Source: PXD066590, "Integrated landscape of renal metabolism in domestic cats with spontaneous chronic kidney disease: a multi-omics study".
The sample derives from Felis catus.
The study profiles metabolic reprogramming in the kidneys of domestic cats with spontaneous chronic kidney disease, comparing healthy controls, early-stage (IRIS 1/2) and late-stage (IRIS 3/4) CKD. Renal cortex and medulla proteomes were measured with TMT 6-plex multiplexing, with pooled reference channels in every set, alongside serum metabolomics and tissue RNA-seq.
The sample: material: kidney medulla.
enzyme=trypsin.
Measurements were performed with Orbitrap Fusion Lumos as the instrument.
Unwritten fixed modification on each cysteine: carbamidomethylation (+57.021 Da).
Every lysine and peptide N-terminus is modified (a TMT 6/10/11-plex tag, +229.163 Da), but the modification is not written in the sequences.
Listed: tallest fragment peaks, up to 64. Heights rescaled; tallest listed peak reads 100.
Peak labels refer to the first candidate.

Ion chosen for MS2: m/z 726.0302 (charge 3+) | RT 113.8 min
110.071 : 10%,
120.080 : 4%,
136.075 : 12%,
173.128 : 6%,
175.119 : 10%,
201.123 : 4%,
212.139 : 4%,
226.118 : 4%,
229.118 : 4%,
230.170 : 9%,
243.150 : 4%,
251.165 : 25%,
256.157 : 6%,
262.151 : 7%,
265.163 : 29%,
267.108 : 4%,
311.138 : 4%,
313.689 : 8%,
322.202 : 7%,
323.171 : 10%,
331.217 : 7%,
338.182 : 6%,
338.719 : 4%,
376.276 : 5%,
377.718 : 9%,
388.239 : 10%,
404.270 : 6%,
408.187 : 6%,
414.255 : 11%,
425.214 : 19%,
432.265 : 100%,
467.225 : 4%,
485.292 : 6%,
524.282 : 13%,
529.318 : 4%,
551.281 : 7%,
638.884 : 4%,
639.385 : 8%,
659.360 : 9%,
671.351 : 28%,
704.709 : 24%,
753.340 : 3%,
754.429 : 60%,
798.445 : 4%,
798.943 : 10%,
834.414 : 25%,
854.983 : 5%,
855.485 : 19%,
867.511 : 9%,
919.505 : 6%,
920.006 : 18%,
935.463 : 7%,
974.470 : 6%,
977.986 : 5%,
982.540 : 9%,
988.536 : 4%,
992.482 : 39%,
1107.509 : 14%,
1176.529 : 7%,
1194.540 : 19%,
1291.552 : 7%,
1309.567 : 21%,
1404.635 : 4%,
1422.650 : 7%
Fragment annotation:
  432.265 b2
  754.429 b5
  992.482 y8
  671.351 y5
  834.414 y6
  1309.567 y11
  1194.540 y10
  425.214 y3
  1107.509 y9
  524.282 y4
  136.075 imm. Y
  414.255 b2-H2O
  323.171 int PPQ
  175.119 y1
  867.511 b6
  230.170 tag ion
  982.540 b7
  1176.529 y10-H2O
  262.151 y2
  935.463 y7
  1291.552 y11-H2O
  331.217 b1
  1422.650 y12
  551.281 int PPQLD
  974.470 y8-H2O
  408.187 y3-NH3
  404.270 a2
  226.118 int PQ
  529.318 b3
  311.138 int YF
  120.080 imm. F
  229.118 int LD
  1404.635 y12-H2O
  201.123 int LD-CO
Proposed sequence: TTPPQLDSDGTYFVYSR (0.99)
Modified residues: only the fixed ones
Monoisotopic mass: 2175.0687 Da
Precursor mass error: +0.0 ppm
Share of listed intensity explained: 65%
Bonds covered: 15 of 16
Observed mass: 2175.069 Da
Order taken from the database: P4-Q5